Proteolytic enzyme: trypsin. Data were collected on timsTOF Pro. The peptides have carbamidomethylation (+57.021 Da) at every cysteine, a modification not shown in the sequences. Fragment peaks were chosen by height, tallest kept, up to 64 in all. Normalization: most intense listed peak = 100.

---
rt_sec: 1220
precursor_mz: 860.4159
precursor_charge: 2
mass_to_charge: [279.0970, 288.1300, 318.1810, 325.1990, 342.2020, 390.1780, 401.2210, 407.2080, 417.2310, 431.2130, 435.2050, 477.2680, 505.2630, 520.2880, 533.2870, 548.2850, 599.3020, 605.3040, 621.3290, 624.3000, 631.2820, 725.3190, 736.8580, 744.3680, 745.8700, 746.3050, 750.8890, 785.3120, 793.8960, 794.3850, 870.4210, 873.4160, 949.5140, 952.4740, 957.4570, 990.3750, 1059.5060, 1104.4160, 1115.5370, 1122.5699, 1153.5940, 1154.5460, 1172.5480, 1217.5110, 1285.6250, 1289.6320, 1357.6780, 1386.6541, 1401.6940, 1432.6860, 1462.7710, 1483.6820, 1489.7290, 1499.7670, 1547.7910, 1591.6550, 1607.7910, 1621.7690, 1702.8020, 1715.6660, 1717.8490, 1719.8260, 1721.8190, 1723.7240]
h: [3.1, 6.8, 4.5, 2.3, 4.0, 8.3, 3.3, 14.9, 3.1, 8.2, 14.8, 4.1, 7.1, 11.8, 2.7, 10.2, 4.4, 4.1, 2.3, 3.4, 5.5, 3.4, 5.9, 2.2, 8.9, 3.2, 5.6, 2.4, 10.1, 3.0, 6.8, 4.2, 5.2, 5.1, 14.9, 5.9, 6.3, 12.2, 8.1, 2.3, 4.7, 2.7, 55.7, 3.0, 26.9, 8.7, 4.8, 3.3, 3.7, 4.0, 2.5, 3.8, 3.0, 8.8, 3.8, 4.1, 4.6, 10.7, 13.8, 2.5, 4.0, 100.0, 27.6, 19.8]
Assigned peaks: 1719.8260: parent; 1172.5480: y12; 1285.6250: y13; 957.4570: y9; 407.2080: a4; 435.2050: b4; 548.2850: b5; 793.8960: b16^2; 1499.7670: b15; 1289.6320: b13; 431.2130: y4; 1115.5370: y11; 870.4210: y8; 736.8580: y15-NH3^2; 318.1810: GFI internal; 599.3020: y6; 605.3040: b6; 1432.6860: y14; 1386.6541: b14; 1489.7290: y15; 1154.5460: y12-H2O; 325.1990: RPA internal
Possible identities:
1. VMGFIGGTSDRPAPISD | 0.99
PTMs: none; Molecular formula: C74H118N20O25S; Cleavage: one end was not made by the enzyme; Order taken from the database: V1-M2, G7-T8, D10-R11, P12-A13